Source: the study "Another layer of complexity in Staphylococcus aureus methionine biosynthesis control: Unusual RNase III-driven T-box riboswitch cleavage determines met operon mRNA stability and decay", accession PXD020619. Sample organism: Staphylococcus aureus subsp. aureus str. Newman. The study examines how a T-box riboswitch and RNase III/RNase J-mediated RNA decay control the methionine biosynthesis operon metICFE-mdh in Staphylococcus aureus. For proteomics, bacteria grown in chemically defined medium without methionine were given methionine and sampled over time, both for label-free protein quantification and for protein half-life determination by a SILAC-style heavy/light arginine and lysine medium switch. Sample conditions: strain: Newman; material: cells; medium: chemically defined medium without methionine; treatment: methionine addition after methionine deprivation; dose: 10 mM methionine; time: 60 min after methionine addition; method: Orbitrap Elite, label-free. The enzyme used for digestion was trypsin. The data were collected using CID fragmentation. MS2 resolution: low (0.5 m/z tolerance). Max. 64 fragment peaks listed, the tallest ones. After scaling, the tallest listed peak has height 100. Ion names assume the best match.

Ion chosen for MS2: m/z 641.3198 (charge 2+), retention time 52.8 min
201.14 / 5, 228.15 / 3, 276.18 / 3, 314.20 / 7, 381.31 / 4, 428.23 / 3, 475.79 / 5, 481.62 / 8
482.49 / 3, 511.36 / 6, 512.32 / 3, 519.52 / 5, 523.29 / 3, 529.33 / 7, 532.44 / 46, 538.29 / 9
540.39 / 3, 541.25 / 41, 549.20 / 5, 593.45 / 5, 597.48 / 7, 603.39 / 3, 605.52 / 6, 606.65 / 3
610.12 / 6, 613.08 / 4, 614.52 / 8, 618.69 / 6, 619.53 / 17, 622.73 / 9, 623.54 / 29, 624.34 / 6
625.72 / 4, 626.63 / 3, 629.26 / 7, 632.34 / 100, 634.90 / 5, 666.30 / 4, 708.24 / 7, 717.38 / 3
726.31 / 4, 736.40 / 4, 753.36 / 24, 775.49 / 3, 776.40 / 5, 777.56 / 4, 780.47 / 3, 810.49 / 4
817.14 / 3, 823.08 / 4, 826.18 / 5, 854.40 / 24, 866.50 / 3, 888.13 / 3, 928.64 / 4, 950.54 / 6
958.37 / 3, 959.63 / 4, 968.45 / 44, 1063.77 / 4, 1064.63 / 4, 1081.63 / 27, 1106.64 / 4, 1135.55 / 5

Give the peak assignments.
276.18 [y(2)] | 538.29 [y(4)] | 666.30 [y(5)] | 753.36 [y(6)] | 854.40 [y(7)] | 968.45 [y(8)] | 1081.63 [y(9)] | 541.25 [y(9)++] | 201.14 [b(2)] | 314.20 [b(3)] | 428.23 [b(4)] | 529.33 [b(5)] | 1135.55 [b(10)] | 736.40 [y(6)-NH3] | 532.44 [y(9)-H2O++] | 511.36 [b(5)-H2O] | 726.31 [b(7)-H2O] | 632.34 [p-H2O++]

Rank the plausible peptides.
SIINTSQDFEK (prob. 0.99)

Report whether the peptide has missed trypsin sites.
Zero missed sites.